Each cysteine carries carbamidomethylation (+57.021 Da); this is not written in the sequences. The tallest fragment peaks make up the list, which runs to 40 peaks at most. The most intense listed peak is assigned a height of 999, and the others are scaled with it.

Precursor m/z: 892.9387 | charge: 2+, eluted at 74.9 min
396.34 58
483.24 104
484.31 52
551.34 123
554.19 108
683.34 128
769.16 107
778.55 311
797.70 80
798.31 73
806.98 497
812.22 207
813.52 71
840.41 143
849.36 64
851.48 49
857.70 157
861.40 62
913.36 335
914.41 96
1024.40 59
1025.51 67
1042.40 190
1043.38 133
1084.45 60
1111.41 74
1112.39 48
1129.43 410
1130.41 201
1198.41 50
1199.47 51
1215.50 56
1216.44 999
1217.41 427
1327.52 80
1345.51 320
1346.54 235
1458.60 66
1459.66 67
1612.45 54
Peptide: TAGPLESSETEEASQLK(+8.01)
Confidence in the match: 0.99
Close rivals: n/a
Modifications: a heavy SILAC label on K17
Calculated monoisotopic mass: 1783.8567 Da
Error: +3.4 ppm
Backbone bonds with an ion: 13 of 16
From protein: Ribosome-binding protein 1 (RRBP1, Q9P2E9)
Position in protein: 1334-1350
Taxon: Homo sapiens
Measured neutral mass: 1783.863 Da
Order not fixed by the main ion series: T1-A2, Q15-K17
Fragment assignments:
396.34 58 y3
483.24 104 y4
484.31 52 ?
551.34 123 ?
554.19 108 y5
683.34 128 y6
769.16 107 ?
778.55 311 y14++
797.70 80 y15-H2O++
798.31 73 ?
806.98 497 y15++
812.22 207 y7
813.52 71 ?
840.41 143 ?
849.36 64 ?
851.48 49 ?
857.70 157 ?
861.40 62 ?
913.36 335 y8
914.41 96 y8 13C
1024.40 59 y9-H2O
1025.51 67 y9-NH3
1042.40 190 y9
1043.38 133 y9 13C
1084.45 60 b11-H2O
1111.41 74 y10-H2O
1112.39 48 ?
1129.43 410 y10
1130.41 201 y10 13C
1198.41 50 y11-H2O
1199.47 51 y11-NH3
1215.50 56 ?
1216.44 999 y11
1217.41 427 y11 13C
1327.52 80 y12-H2O
1345.51 320 y12
1346.54 235 y12 13C
1458.60 66 y13
1459.66 67 y13 13C
1612.45 54 ?

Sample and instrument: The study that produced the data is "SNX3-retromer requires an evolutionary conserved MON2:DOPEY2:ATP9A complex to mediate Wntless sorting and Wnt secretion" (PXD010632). The biological source of the sample is Homo sapiens. Recorded for this sample: strain: RPE-1; material: cell lysate; extract: GFP nanotrap immunoprecipitation; silac channels: GFP (light), GFP-SNX3 (medium), GFP-SNX12 (heavy). Peptides were produced with trypsin as the protease. Tandem mass spectra were obtained on LTQ Orbitrap Velos by means of CID fragmentation. Low-resolution MS/MS; allow 0.5 m/z on fragment masses.